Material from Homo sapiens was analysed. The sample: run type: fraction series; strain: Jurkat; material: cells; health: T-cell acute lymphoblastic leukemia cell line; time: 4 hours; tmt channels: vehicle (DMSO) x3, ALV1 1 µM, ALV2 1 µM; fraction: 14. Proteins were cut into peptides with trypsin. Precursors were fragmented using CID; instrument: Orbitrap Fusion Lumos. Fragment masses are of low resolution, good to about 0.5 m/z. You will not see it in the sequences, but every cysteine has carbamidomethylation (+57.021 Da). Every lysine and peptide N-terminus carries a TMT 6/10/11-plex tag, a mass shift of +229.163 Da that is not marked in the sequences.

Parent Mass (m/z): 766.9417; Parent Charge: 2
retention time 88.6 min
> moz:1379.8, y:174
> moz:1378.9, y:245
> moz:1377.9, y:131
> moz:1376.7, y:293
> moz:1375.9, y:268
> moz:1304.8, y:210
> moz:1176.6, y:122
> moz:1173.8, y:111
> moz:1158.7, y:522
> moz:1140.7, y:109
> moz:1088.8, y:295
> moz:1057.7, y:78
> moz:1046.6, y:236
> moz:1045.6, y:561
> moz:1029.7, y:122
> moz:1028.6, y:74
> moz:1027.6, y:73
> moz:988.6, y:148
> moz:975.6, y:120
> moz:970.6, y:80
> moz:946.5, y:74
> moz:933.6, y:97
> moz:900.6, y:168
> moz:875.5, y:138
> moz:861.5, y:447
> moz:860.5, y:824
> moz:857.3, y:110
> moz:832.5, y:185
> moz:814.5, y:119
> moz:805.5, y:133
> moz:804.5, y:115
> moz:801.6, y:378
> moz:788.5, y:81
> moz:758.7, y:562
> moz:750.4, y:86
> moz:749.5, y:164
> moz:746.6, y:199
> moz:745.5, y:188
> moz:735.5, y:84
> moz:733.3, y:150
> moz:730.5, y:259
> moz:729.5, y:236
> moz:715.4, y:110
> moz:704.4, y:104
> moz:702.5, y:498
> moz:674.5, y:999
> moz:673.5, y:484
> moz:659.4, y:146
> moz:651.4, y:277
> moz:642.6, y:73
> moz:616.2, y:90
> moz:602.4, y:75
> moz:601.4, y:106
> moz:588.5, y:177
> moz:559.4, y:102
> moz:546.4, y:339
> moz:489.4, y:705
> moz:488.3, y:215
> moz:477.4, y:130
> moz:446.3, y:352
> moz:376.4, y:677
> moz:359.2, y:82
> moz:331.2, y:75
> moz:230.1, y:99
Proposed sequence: EELQMPVTK (0.99)
Modified residues: only the fixed ones; Molecular formula: C62[13C]8H119N13[15N]2O20S; Theoretical neutral mass: 1531.8686 Da; Share of listed intensity explained: 32%; Backbone bonds with an ion: 7 of 8; From protein: Katanin p60 ATPase-containing subunit A-like 1 (KATNAL1, Q9BW62); Position in protein: 450-458; Taxon: Homo sapiens; Observed mass: 1531.869 Da; Order not fixed by the main ion series: P6-V7
Labelled peaks: 860.5 b5; 376.4 y1; 1045.6 y7; 673.5 y4; 861.5 b5 iso1; 729.5 b4; 1046.6 y7 iso1; 488.3 b2; 832.5 a5; 477.4 y2; 804.5 y5; 1140.7 b8-NH3; 601.4 b3; 559.4 y3-NH3; 359.2 b1; 331.2 a1; 1027.6 y7-H2O